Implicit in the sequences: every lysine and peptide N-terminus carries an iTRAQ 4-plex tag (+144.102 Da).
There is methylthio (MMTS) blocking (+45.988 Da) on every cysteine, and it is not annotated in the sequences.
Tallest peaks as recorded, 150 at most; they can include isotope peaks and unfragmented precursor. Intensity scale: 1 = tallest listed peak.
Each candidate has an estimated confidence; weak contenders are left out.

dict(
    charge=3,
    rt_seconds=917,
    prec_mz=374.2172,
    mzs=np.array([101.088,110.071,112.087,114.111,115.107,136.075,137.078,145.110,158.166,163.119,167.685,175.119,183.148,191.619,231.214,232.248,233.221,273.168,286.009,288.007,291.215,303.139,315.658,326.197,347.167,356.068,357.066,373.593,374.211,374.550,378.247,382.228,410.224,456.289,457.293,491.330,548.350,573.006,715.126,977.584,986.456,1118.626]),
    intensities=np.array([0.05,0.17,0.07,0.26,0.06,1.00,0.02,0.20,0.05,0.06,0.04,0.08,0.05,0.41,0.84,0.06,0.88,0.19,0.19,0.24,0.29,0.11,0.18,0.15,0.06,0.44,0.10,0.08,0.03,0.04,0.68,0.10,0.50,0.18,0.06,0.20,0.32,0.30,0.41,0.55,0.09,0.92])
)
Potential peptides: {"QHYGLSK": 0.99}
Mods: only the fixed ones | Molecular formula: C45[13C]6H81N13[15N]2O13 | Monoisotopic mass: 1119.6280 Da | Mass error: +1.6 ppm | Explained intensity: 39% | Precursor neutral mass: 1119.630 Da | Order taken from the database: none
Matched peaks: 291.215 is y1, 378.247 is y2, 491.330 is y3, 548.350 is y4, 273.168 is b1, 410.224 is b2, 315.658 is b4(2+), 382.228 is a2, 110.071 is imm. H, 136.075 is imm. Y, 145.110 is tag ion, 114.111 is reporter, 115.107 is reporter, 137.078 is imm. Y iso1

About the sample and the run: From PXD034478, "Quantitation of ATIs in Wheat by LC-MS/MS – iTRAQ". Species listed for the study: Triticum aestivum and Triticum turgidum subsp. durum. Amylase/trypsin inhibitors (ATIs) were silenced in common wheat (Bobwhite, by RNAi) and durum wheat (Svevo, by CRISPR-Cas9 editing), and controls and silenced lines were compared by several LC-MS/MS quantitation approaches. In this iTRAQ dataset each durum or common wheat repetition combined the control cultivar (two channels) and one silenced line (two channels) in a 4-plex, fractionated into 12 high-pH fractions. The sample: material: wholemeal flour (grain); extract: total extractable protein (50% 1-propanol, Tris-HCl, DTT), tryptic peptides; itraq mix: control cultivar (114, 116) and ATI-silenced line (115, 117). Enzyme used for proteolysis: trypsin. Spectra from Q Exactive HF.